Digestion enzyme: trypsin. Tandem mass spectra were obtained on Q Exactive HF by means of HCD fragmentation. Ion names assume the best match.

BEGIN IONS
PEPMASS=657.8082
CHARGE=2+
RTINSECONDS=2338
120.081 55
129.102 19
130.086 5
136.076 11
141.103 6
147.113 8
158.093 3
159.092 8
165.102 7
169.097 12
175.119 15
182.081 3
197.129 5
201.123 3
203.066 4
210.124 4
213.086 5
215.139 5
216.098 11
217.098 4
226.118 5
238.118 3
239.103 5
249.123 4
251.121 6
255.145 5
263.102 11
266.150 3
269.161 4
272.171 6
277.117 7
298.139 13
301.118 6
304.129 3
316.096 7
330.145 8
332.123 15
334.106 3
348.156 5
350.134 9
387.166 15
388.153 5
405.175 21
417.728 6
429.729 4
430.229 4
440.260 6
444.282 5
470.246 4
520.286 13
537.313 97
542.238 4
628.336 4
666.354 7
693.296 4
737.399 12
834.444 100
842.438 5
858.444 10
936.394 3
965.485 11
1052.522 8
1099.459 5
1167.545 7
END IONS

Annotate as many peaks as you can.
m/z 175.119: y1 +R
m/z 272.171: y2 +P
m/z 440.260: y4 +PA
m/z 537.313: y5 +P
m/z 666.354: y6 +E
m/z 737.399: y7 +A
m/z 834.444: y8 +P
m/z 417.728: y8^2
m/z 965.485: y9 +M
m/z 1052.522: y10 +S
m/z 1167.545: y11 +N(+0.98)
m/z 263.102: b2 +FN(+0.98)
m/z 350.134: b3 +S
m/z 158.093: y1-NH3
m/z 255.145: y2-NH3
m/z 520.286: y5-NH3
m/z 332.123: b3-H2O
m/z 141.103: internal PA-CO
m/z 169.097: internal PA
m/z 203.066: internal N(+0.98)S
m/z 266.150: internal PPA
m/z 298.139: internal PAE
m/z 316.096: internal N(+0.98)SM-H2O
m/z 334.106: internal N(+0.98)SM
m/z 387.166: internal SMPA
m/z 120.081: F immonium

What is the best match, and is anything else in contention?
FN(+0.98)SMPAEPPAPR [99%]

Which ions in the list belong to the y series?
y1, y2, y4, y5, y6, y7, y8, y9, y10 and y11.